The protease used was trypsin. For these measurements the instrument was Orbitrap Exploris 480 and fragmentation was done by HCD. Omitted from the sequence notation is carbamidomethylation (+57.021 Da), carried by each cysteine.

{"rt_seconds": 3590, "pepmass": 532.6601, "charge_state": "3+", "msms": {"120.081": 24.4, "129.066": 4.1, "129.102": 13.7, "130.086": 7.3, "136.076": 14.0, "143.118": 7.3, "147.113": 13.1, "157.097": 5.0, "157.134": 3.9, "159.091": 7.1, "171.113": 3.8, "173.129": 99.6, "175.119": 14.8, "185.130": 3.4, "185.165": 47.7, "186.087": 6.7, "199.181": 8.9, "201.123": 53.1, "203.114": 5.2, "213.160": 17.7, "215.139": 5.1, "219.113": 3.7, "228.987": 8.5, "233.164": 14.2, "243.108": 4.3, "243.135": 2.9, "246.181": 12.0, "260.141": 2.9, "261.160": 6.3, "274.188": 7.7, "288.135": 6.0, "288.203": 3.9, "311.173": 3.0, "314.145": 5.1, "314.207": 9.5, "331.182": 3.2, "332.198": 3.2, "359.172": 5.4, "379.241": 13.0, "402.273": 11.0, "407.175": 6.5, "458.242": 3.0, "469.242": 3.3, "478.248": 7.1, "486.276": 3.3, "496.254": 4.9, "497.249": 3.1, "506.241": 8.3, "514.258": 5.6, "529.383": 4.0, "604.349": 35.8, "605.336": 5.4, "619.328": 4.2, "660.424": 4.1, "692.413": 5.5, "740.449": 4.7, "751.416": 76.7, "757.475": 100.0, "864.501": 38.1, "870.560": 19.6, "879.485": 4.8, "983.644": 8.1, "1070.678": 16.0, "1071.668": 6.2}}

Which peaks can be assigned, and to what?
ion	m/z
y6	757.475
a2	185.165
y7	870.560
b2	213.160
y9	1070.678
y1	175.119
y6 2+	379.241
y8	983.644
internal AGG	186.087
y13 2+	692.413
internal AGGQ	314.145
y6-NH3	740.449
internal GGQ	243.108
y5	660.424
y4	529.383
y2	288.203

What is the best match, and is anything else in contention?
1. VLAGGQSLIPMLKLR (very high, 99%)
Apparently also in the isolation window: SLIFAMGVVK (2+, m/z 532.81): y1 147.113, b2 201.123, y2 246.181, b3 314.207, y4 402.273, y6 604.349, y7 751.416, y8 864.501